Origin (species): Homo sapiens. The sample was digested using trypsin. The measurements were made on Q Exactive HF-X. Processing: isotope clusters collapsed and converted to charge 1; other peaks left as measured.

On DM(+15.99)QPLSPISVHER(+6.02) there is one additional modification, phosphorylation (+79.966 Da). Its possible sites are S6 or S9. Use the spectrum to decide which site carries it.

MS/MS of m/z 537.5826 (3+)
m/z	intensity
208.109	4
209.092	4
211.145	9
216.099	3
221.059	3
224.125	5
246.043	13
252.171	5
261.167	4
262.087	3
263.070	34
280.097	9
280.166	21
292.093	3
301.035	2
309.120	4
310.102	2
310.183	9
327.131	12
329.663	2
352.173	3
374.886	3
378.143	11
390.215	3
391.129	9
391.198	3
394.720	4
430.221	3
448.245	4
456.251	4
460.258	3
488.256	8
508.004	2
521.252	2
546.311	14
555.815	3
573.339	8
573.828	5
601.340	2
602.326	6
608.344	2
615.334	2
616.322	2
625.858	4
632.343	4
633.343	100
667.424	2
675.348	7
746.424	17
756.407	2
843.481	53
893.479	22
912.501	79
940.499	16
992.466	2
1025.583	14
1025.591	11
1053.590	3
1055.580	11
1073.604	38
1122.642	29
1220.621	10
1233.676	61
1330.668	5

Take y5 at 633.343, y6 at 746.424 and y7 at 843.481: this evidence fits S6 and not S9. The position is S6, as in DM(+15.99)QPLS(+79.97)PISVHER(+6.02).

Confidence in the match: 99%
Fragment ions:
* 633.343 = y5
* 912.501 = y8-H3PO4
* 843.481 = y7
* 263.070 = b2
* 1122.642 = y10-H3PO4
* 746.424 = y6
* 546.311 = y4
* 1025.583 = y9-H3PO4
* 327.131 = b3-CH4SO
* 378.143 = internal PLS(+79.97)
* 1220.621 = y10
* 310.183 = y2
* 391.129 = b3
* 211.145 = internal PL
* 1330.668 = y11-H2O
* 224.125 = y3^2+
* 625.858 = y11-H3PO4^2+
* 615.334 = y5-H2O
* 992.466 = y8-H2O
* 616.322 = y5-NH3